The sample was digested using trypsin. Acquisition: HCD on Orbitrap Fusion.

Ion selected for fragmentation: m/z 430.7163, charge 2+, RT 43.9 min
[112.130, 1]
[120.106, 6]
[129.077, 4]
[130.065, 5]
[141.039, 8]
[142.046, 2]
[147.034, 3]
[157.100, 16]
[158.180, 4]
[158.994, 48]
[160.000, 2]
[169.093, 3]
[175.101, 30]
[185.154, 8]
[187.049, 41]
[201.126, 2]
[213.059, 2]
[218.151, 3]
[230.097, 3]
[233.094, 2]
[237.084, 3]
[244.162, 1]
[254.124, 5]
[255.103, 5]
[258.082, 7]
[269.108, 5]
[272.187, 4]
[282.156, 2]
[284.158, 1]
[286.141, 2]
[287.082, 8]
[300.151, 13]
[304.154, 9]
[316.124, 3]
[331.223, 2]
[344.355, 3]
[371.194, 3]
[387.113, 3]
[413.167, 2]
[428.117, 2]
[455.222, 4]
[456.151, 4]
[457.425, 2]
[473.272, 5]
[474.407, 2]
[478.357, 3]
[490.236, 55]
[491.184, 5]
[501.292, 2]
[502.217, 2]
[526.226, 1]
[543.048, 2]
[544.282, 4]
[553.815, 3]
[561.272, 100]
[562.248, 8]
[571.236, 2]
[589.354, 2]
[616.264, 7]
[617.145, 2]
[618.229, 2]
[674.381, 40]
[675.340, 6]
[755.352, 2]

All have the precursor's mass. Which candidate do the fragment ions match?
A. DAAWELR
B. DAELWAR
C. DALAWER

Option C, DALAWER. Match counts for b and y ions: 1 for A, 2 for B and 6 for C.

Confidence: probable
Peak assignments: 304.15 = y2; 490.24 = y3; 561.27 = y4; 674.38 = y5; 300.15 = b3; 371.19 = b4; 286.14 = y2-H2O; 282.16 = b3-H2O; 316.12 = int WE